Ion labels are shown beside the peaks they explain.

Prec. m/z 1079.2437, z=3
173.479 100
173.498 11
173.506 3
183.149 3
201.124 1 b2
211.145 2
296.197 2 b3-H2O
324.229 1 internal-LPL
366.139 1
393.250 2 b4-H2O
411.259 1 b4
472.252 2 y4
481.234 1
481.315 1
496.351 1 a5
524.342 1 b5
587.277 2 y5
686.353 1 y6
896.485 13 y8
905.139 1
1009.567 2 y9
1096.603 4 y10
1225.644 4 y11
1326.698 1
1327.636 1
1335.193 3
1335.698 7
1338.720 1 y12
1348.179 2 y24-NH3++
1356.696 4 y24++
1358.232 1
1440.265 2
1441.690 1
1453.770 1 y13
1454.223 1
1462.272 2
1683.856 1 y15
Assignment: ISLPLPNFSSLNLRETN(deam)LESLPLVDTHSK (more likely than not, 75%); else ISLPLPN(deam)FSSLNLRETNLESLPLVDTHSK (less likely, 5%)

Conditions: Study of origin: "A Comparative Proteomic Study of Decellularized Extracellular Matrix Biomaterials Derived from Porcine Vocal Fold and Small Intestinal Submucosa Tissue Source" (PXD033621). Species: Sus scrofa. The sample: material: vocal fold; treatment: native (not decellularized). The protease here was trypsin. Instrument for these spectra: Orbitrap Fusion.